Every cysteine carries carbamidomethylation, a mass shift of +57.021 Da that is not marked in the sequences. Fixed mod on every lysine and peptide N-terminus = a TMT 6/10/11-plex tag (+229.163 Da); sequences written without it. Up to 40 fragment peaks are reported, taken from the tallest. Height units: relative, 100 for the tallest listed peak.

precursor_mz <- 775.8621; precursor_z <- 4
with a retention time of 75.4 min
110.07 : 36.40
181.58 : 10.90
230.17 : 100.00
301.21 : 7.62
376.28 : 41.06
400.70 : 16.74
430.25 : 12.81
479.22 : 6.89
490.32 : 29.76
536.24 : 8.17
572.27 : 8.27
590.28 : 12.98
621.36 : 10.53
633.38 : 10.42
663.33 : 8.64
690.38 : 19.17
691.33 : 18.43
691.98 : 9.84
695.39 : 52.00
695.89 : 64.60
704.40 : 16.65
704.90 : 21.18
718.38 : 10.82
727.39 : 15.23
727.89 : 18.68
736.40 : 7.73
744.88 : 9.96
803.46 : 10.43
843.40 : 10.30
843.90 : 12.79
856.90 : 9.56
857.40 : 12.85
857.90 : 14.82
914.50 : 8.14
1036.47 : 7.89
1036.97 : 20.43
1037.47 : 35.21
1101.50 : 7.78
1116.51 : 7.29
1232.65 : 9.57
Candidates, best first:
* AECTHENINREEPFDQIS[Phospho]MNK: 99%
Precursor mass error: -0.1 ppm | Cleavages seen: 11 of 20 | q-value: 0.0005 | Precursor neutral mass: 3099.419 Da
Fragment ions: 110.07 [imm H], 230.17 [tag ion], 301.21 [b1], 376.28 [y1], 430.25 [b2], 479.22 [b6²⁺], 490.32 [y2], 536.24 [b7²⁺], 572.27 [b3-H2O], 590.28 [b3], 621.36 [y3], 663.33 [a4], 690.38 [y4-H3PO4], 691.33 [b4], 803.46 [y5-H3PO4], 856.90 [b12²⁺], 857.40 [b12²⁺ 13C], 857.90 [b12²⁺ 13C2], 1036.47 [b15²⁺]

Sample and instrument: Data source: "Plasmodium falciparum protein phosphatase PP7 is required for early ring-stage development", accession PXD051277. The sample analysed here came from Plasmodium falciparum 3D7. Experimental condition: strain: 3D7 DiCre PP7-HA:loxP; material: schizonts (saponin-lysed parasite pellet); medium: RPMI 1640 with Albumax II in human erythrocytes; extract: SMOAC phosphopeptide enrichment, basic reversed-phase fractionation; tmt channels: vehicle (DMSO) vs rapamycin-induced PP7 disruption, 5 each; fraction: fraction 4. Protein cleavage by trypsin. Acquired on Orbitrap Eclipse with HCD.